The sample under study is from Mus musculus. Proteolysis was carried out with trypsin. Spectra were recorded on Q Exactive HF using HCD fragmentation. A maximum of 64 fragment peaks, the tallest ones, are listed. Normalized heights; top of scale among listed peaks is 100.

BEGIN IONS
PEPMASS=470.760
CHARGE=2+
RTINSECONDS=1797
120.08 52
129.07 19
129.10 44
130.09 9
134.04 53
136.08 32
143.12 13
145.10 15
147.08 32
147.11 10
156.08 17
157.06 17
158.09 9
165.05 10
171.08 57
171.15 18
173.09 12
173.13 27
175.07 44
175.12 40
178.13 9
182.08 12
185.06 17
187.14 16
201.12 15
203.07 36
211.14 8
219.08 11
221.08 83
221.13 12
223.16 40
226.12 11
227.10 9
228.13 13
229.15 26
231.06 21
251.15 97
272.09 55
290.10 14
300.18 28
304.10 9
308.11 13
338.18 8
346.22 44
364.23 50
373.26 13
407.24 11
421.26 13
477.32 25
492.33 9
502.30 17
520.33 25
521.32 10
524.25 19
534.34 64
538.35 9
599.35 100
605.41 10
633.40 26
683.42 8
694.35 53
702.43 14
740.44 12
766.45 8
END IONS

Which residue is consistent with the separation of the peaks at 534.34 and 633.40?
The spacing of 99.06 matches valine (V), whose residue mass is 99.07.

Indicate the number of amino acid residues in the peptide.
Its length is 9 residues.

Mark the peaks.
251.15 = b2, 221.08 = y2, 534.34 = b5, 134.04 = y1, 364.23 = b3, 346.22 = b3-H2O, 223.16 = a2, 203.07 = y2-H2O, 633.40 = b6, 477.32 = b4, 702.43 = b7-H2O, 290.10 = y3-H2O, 308.11 = y3, 605.41 = a6

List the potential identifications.
HLIIGVSSD
Estimated probability: 99%
Runners-up: none

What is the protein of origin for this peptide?
ATP synthase F(1) complex subunit gamma, mitochondrial (Atp5f1c, Q91VR2), residues 91 to 99.

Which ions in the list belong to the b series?
b2, b3, b4, b5 and b6.

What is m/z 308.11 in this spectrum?
The identity of the m/z 308.11 peak is y3: the last 3 residues (SSD), charge 1+.